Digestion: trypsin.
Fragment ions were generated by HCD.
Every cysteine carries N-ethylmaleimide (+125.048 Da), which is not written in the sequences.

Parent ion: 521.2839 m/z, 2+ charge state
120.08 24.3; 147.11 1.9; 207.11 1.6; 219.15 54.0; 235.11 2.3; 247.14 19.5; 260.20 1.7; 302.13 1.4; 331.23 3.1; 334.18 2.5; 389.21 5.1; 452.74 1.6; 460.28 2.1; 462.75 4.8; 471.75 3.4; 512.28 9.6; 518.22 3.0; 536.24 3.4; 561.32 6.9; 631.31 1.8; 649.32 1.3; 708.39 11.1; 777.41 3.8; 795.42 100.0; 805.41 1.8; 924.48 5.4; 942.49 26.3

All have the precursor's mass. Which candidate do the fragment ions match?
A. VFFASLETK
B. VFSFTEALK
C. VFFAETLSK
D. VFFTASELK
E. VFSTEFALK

B. Matching the b and y ions to the spectrum gives 5 for A, 11 for B, 5 for C, 6 for D and 9 for E.

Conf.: 99%
Fragment assignments: 795.42 [y7], 219.15 [a2], 942.49 [y8], 120.08 [imm F], 247.14 [b2], 708.39 [y6], 512.28 [precursor-18^2], 561.32 [y5], 924.48 [y8-18], 389.21 [y7-18^2], 462.75 [y8-18^2], 777.41 [y7-18], 471.75 [y8^2], 331.23 [y3], 334.18 [b3], 235.11 [FS internal], 460.28 [y4], 147.11 [y1], 260.20 [y2], 207.11 [FS-28 internal], 302.13 [TEA internal]